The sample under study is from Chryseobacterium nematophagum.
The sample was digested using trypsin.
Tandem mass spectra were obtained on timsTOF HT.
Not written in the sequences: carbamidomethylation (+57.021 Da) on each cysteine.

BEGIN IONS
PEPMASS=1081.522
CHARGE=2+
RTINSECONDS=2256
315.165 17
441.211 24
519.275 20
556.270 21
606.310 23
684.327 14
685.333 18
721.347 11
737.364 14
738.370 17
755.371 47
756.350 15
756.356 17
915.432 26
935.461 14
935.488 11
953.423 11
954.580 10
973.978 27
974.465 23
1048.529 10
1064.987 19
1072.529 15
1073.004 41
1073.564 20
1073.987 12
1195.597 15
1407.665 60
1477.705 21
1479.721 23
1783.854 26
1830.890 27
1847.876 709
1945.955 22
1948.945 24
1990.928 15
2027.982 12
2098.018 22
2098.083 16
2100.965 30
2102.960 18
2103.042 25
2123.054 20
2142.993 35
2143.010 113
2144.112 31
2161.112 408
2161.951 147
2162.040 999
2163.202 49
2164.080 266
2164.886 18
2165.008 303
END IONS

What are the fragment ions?
519.28 (y5); 606.31 (y6); 721.35 (y7); 935.46 (y9); 1195.60 (y11); 1407.67 (y13); 1847.88 (y18); 973.98 (y19^2); 315.17 (b3); 556.27 (b6); 684.33 (b7); 755.37 (b8); 915.43 (y18-18^2); 737.36 (b8-18); 1072.53 (prec-18^2); 1073.00 (prec-17^2); 2162.04 (prec); 441.21 (int. PGSQA)

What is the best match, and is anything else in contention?
1) NTVPGSQAPDLM(ox)ITDSN(deam)GSIK, probability 90%